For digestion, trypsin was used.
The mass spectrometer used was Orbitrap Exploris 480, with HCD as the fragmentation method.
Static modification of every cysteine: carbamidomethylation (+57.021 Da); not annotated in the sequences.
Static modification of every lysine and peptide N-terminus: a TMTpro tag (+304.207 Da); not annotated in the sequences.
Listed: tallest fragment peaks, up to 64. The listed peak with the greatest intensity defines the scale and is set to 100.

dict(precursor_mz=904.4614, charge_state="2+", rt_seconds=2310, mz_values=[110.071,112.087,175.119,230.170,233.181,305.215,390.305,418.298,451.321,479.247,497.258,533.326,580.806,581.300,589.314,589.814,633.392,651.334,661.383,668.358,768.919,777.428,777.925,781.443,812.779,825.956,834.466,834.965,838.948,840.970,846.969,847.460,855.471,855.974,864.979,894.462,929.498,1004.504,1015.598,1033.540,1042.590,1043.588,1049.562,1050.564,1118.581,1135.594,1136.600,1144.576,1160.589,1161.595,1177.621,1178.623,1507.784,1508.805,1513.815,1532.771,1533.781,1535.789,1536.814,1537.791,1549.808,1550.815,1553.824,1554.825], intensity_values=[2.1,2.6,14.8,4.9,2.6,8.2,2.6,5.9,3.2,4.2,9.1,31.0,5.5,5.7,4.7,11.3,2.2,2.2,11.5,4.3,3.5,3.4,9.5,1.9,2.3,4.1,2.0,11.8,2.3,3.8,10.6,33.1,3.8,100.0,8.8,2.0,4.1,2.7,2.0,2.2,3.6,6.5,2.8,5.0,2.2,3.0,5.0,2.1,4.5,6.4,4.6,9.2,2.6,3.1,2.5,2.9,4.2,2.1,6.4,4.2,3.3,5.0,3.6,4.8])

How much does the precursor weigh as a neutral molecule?
Subtract 1.00728 from the m/z and multiply the result by 2: 1806.908 Da.

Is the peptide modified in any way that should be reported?
Yes, it carries phosphorylation on S10.

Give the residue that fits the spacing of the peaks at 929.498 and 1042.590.
The gap amounts to 113.092; the matching residue is leucine or isoleucine (L/I) at residue mass 113.084.

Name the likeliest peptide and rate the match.
LDQPGNLPGS[Phospho]NRR [confident]

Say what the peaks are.
533.326 -> b2, 175.119 -> y1, 661.383 -> b3, 305.215 -> whole tag, 418.298 -> b1, 589.314 -> y11-H3PO4++, 1177.621 -> y11-H3PO4, 668.358 -> y6-H3PO4, 929.498 -> b6, 855.471 -> p-H3PO4++, 1042.590 -> b7, 1049.562 -> y10-H3PO4, 390.305 -> a1, 112.087 -> immonium R-NH3, 633.392 -> a3, 781.443 -> y7-H3PO4